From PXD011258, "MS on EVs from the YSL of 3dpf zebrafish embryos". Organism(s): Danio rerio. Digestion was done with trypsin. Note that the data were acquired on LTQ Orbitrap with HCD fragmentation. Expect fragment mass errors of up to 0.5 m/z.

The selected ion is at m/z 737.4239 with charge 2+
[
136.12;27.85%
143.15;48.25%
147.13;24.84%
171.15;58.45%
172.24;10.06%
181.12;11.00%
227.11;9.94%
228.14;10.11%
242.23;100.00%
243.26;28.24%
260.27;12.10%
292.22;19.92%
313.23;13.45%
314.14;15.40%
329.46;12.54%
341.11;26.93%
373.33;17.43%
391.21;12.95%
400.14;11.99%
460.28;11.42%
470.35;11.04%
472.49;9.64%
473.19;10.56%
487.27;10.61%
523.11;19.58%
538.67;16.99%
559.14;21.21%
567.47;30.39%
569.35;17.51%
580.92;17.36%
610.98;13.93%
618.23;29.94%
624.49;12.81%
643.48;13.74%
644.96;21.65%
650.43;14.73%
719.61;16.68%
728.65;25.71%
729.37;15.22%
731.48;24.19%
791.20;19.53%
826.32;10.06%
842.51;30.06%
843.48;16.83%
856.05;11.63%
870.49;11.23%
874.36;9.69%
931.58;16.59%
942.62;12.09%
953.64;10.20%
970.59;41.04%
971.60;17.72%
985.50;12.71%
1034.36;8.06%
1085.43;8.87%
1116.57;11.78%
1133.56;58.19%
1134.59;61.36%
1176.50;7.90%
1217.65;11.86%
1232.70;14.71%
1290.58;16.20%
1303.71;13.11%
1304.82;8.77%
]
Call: AVAVYQNNAAVILK (99%)
PTMs: none | Chemical formula: C67H112N18O19 | Error: -1.3 ppm | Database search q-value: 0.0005 | Source protein: Apolipoprotein B-100 (apobb.2, A0A8M1RMK1) | Protein positions: 1996-2009 | Protein's organism: Danio rerio | Stretches of unproven order: A1-V2, N7-A9
Peak labels: 242.23 is b3 or y2-H2O, 171.15 is b2, 1133.56 is y10, 143.15 is a2, 970.59 is y9, 567.47 is y10 2+, 842.51 is y8, 136.12 is Y immonium, 341.11 is b4, 728.65 is precursor-H2O 2+, 147.13 is y1, 971.60 is y9 13C, 373.33 is y3, 843.48 is y8 13C, 931.58 is b9, 729.37 is b7-NH3, 1232.70 is y11, 313.23 is a4, 1303.71 is y12, 985.50 is b10-NH3, 260.27 is y2, 472.49 is y4, 1304.82 is y12 13C